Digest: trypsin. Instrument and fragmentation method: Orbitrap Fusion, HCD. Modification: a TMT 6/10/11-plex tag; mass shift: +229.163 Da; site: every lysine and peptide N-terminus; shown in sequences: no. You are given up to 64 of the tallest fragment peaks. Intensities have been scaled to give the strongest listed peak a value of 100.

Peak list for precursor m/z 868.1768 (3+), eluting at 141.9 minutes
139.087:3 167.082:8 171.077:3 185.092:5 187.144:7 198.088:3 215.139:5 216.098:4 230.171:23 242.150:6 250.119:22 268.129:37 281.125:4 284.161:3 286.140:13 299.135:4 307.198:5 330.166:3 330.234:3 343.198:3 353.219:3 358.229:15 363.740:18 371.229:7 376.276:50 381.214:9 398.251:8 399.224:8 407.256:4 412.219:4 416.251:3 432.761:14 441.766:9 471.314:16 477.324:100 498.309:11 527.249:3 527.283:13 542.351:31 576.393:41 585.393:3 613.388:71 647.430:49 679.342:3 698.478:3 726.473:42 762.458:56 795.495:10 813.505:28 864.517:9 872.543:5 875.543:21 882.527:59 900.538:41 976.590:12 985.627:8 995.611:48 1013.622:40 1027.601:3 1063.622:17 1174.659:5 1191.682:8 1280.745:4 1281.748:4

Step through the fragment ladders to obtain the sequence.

Precursor m/z = 868.1768, charge = 3+, neutral mass = 2601.509 Da.

y ions: C-terminus first, starting mass water plus a proton (19.018):
y1 376.276: +357.258 = K(+229.16)
y2 477.324: +101.048 = T
y3 576.393: +99.069 = V
y4 647.430: +71.037 = A
y5 762.458: +115.028 = D
y6 875.543: +113.085 = L/I
y7 976.590: +101.047 = T
y8 1063.622: +87.032 = S
y9 1191.682: +128.060 = Q
From the end of the y ladder to the whole peptide (MH+): 1410.83 = unidentified residues

Here is the b series, read from the N-terminus and starting from a proton (1.007):
b1 358.229: +357.222 = Q with the terminal +229.16
b2 471.314: +113.085 = L/I
b3 542.351: +71.037 = A
b4 613.388: +71.037 = A
b5 726.473: +113.085 = L/I
b6 813.505: +87.032 = S
b7 900.538: +87.033 = S
b8 1013.622: +113.084 = L/I

Across the two ladders, b 1013.622 to the complement of y 1191.682: 398.22 = unidentified residues

From these steps alone: QLAALSSL(398.22 Da)QSTLDAVTK. L stands for leucine or isoleucine, which have the same mass.

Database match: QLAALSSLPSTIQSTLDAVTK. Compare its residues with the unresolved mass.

398.22: PSTI, 398.217 by calculation
Whole peptide: calculated 2601.499 Da, measured 2601.509.

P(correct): 99%
Annotation: 477.32 (y2), 613.39 (b4), 882.53 (b7-H2O), 762.46 (y5), 376.28 (y1), 647.43 (y4), 995.61 (b8-H2O), 726.47 (b5), 576.39 (y3), 900.54 (b7), 1013.62 (b8), 268.13 (internal PST-H2O), 542.35 (b3), 813.51 (b6), 230.17 (whole tag), 875.54 (y6), 1063.62 (y8), 471.31 (b2), 358.23 (b1), 286.14 (internal PST), 527.28 (internal PSTIQ), 976.59 (y7), 795.50 (b6-H2O), 1191.68 (y9), 167.08 (internal PS-H2O), 399.22 (internal LPST), 985.63 (a8), 187.14 (internal TI-CO), 242.15 (internal IQ), 185.09 (internal PS), 215.14 (internal TI), 1174.66 (y9-NH3), 872.54 (a7), 216.10 (internal QS), 1281.75 (b11-H2O isotope), 1280.75 (b11-H2O), 198.09 (internal QS-H2O), 698.48 (a5), 343.20 (internal TIQ), 330.23 (a1), 330.17 (internal TLD), 585.39 (a4)